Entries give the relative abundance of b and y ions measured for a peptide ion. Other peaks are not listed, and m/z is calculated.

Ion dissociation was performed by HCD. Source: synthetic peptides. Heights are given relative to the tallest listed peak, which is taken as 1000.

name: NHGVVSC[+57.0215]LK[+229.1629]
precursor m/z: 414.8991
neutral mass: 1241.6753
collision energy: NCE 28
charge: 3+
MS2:
[245.184] 30 [y2 2+]
[252.109] 80 [b2]
[297.653] 30 [b6 2+]
[309.131] 90 [b3]
[325.199] 40 [y3 2+]
[376.276] 1000 [y1]
[408.199] 250 [b4]
[489.360] 480 [y2]
[507.267] 210 [b5]
[594.299] 60 [b6]
[649.390] 60 [y3]
[754.330] 60 [b7]

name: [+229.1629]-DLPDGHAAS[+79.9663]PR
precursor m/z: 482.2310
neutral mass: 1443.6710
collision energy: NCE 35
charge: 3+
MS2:
[175.119] 330 [y1]
[272.172] 1000 [y2]
[345.197] 190 [b1]
[359.655] 60 [y6 2+]
[388.166] 60 [y7 2+]
[432.724] 500 [b6 2+]
[458.281] 300 [b2]
[468.243] 180 [b7 2+]
[503.761] 40 [b8 2+]
[510.207] 20 [y4]
[581.244] 100 [y5]
[670.361] 400 [b4]
[727.382] 510 [b5]

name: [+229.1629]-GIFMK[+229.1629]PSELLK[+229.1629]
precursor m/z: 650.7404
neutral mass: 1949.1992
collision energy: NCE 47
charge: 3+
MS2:
[287.192] 940 [b1]
[376.276] 1000 [y1]
[400.276] 830 [b2]
[489.360] 490 [y2]
[518.325] 190 [b5 2+]
[547.344] 760 [b3]
[602.444] 320 [y3]
[610.367] 60 [b7 2+]
[636.918] 20 [y7 2+]
[674.889] 200 [b8 2+]
[678.385] 370 [b4]
[731.486] 90 [y4]
[818.518] 70 [y5]
[915.571] 350 [y6]
[1035.643] 40 [b5]

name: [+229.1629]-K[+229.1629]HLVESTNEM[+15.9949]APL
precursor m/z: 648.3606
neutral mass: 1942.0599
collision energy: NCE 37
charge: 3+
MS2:
[229.155] 1000 [y2]
[300.192] 60 [y3]
[362.747] 80 [b2 2+]
[419.289] 150 [b3 2+]
[468.823] 150 [b4 2+]
[533.345] 200 [b5 2+]
[576.861] 90 [b6 2+]
[587.428] 40 [b1]
[627.385] 90 [b7 2+]
[684.406] 270 [b8 2+]
[724.487] 20 [b2]
[748.927] 310 [b9 2+]
[822.445] 50 [b10 2+]
[837.571] 20 [b3]
[936.639] 20 [b4]
[1065.682] 10 [b5]